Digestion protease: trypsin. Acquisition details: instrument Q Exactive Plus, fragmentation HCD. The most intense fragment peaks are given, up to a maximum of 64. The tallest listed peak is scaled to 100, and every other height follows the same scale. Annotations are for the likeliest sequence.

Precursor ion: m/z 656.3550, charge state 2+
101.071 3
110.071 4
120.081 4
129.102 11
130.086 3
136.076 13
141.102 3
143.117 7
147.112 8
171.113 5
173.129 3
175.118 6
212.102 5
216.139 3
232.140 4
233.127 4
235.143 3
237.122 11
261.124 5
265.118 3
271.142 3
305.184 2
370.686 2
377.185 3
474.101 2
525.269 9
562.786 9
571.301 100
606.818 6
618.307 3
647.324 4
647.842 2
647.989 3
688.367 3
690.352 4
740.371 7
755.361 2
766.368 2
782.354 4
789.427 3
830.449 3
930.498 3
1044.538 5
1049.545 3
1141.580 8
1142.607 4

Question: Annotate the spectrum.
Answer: y1 175.118; y2 232.140; y6 688.367; y7 930.498; y8 1044.538; y9 1141.580; y9++ 571.301; y10++ 606.818; b2 171.113; y9-NH3++ 562.786; a2 143.117; precursor-NH3++ 647.842; PN internal 212.102

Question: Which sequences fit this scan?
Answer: VAPNK[+114.0429]DEVLGR, 99%

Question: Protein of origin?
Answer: FT-interacting protein 3 (FTIP3, Q9M2R0), residues 273 to 283; it is shared, with other genes numbering 2.

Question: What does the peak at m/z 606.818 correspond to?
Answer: m/z 606.818 is identified as y10++, representing the last 10 residues (APNKDEVLGR), charge 2+.

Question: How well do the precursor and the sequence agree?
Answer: m/z (calc) = 656.3544; error = +0.9 ppm.

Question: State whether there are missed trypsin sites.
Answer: None present.